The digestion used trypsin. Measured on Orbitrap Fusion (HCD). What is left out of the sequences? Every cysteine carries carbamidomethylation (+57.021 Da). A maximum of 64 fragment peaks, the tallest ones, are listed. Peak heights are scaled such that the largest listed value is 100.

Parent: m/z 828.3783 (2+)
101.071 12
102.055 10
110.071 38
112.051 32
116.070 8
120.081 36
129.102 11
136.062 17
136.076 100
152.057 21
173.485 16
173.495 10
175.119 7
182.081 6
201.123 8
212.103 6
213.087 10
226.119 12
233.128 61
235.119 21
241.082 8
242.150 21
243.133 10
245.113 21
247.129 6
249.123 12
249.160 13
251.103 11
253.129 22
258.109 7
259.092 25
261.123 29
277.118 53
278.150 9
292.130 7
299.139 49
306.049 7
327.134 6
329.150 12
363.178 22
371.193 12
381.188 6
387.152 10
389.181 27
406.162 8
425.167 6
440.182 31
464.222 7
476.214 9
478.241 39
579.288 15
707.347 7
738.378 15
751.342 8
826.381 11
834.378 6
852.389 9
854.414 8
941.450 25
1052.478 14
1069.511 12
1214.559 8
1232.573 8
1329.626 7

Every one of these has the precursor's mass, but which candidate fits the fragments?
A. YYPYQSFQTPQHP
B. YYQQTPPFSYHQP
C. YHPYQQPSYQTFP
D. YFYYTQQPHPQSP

A - YYPYQSFQTPQHP.

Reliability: 0.99
What each peak is: 101.07: imm(Q), 110.07: imm(H), 116.07: y(1), 120.08: imm(F), 136.08: imm(Y), 235.12: y(2)-H2O, 253.13: y(2), 299.14: a(2), 327.13: b(2), 363.18: y(3)-H2O, 381.19: y(3), 389.18: PYQ internal, 464.22: TPQH internal, 476.21: PYQS internal, 478.24: y(4), 579.29: y(5), 707.35: y(6), 751.34: PYQSFQ internal, 854.41: y(7), 941.45: y(8), 1052.48: y(9)-NH3, 1069.51: y(9), 1214.56: y(10)-H2O, 1232.57: y(10), 1329.63: y(11)